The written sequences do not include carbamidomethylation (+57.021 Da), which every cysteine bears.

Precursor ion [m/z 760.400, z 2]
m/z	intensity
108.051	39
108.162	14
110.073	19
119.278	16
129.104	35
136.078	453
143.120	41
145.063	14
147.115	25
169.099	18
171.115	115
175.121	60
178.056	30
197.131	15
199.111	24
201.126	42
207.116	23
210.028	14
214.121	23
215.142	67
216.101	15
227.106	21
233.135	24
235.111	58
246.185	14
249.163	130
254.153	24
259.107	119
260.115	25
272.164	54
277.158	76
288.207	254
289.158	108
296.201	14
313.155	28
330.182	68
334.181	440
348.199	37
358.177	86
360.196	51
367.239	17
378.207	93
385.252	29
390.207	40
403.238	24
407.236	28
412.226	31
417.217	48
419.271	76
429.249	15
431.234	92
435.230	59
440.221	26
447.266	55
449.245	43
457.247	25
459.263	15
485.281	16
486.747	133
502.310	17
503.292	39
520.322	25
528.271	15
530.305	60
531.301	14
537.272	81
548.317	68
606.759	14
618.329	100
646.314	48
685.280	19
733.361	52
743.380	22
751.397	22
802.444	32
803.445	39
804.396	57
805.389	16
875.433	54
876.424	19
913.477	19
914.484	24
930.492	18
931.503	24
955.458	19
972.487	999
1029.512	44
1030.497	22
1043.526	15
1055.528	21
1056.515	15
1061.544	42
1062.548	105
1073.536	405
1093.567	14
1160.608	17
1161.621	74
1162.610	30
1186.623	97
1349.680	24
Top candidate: VAYITPAADTNDIR (99%)
Modified residues: none | Explained intensity: 69% | Bond coverage: 11 of 13 | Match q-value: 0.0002 | Source protein: Cell shape-determining protein MreC (mreC, A0AAW8RB56)
Fragment annotation: 175.121 -> y1; 288.207 -> y2; 403.238 -> y3; 618.329 -> y5; 733.361 -> y6; 804.396 -> y7; 875.433 -> y8; 972.487 -> y9; 486.747 -> y9^2+; 1073.536 -> y10; 537.272 -> y10^2+; 1186.623 -> y11; 1349.680 -> y12; 171.115 -> b2; 334.181 -> b3; 447.266 -> b4; 548.317 -> b5; 955.458 -> y9-NH3; 1055.528 -> y10-H2O; 1056.515 -> y10-NH3; 528.271 -> y10-H2O^2+; 530.305 -> b5-H2O; 143.120 -> a2; 419.271 -> a4; 520.322 -> a5; 751.397 -> precursor-H2O^2+; 169.099 -> int. PA; 197.131 -> int. IT-H2O; 199.111 -> int. TP; 207.116 -> int. AY-CO; 215.142 -> int. IT; 216.101 -> int. TN; 235.111 -> int. AY; 249.163 -> int. YI-CO; 277.158 -> int. YI; 348.199 -> int. AYI; 360.196 -> int. YIT-H2O; 378.207 -> int. YIT; 449.245 -> int. AYIT; 136.078 -> imm Y

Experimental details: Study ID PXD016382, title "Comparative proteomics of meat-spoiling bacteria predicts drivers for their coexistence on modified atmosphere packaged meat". Sample details: material: bacterial cells; medium: meat simulation medium; time: exponential growth phase. The peptides result from digestion with trypsin. For these measurements the instrument was Q Exactive HF-X and fragmentation was done by HCD.